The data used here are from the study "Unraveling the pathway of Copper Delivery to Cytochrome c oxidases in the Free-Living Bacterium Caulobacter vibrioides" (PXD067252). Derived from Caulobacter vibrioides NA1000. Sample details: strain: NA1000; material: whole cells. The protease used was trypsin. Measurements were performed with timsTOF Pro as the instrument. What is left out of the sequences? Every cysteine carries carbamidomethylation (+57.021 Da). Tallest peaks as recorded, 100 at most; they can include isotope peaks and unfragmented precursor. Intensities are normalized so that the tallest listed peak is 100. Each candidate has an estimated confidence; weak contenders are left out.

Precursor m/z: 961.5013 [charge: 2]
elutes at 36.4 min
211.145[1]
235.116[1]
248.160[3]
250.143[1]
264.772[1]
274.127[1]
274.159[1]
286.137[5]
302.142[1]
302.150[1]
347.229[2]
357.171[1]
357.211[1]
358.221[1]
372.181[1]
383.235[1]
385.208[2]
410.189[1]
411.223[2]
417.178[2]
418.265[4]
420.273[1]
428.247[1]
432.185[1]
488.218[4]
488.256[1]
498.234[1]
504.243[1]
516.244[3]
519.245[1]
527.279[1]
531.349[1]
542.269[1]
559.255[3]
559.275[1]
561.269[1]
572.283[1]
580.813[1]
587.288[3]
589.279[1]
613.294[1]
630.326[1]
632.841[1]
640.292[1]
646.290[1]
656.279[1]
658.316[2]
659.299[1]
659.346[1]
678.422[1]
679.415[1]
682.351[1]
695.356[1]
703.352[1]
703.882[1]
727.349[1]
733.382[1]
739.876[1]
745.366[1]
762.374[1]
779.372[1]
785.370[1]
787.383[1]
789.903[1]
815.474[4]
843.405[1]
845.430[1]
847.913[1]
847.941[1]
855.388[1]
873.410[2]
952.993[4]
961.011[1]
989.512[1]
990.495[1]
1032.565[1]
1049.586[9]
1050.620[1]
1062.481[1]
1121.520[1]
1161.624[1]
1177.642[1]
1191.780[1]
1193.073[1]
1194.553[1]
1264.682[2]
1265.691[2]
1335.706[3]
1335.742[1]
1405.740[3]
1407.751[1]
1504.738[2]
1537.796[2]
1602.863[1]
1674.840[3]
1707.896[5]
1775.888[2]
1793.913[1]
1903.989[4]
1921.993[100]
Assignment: VDAVMAASQPHHFLAVTK - firm, 99%
PTMs: none
Formula: C86H136N24O24S
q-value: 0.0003
Peptide ends: one end was not made by the enzyme
Order not shown by the fragments: V1-D2, P10-H11
Labelled peaks: {"1921.993": "precursor", "1049.586": "y9", "1707.896": "y16", "286.137": "b3", "418.265": "y4", "815.474": "y7", "952.993": "precursor-17^2", "248.160": "y2", "587.288": "b6", "516.244": "b5", "1674.840": "b16", "1335.706": "y12", "873.410": "b9", "1537.796": "y14", "1264.682": "y11", "1504.738": "b14", "1775.888": "b17", "658.316": "b7", "417.178": "internal-DAVM", "347.229": "y3", "1265.691": "y11 iso1", "385.208": "b4", "745.366": "b8", "531.349": "y5", "630.326": "a7", "357.211": "a4", "678.422": "y6", "1177.642": "y10", "727.349": "b8-18", "580.813": "y10-17^2", "302.150": "internal-AVM", "498.234": "b5-18", "855.388": "b9-18", "519.245": "internal-PHHF", "1032.565": "y9-17", "703.882": "y13^2", "632.841": "y11^2", "779.372": "b15-18^2", "659.346": "y12-18^2", "488.256": "a5", "695.356": "y13-17^2"}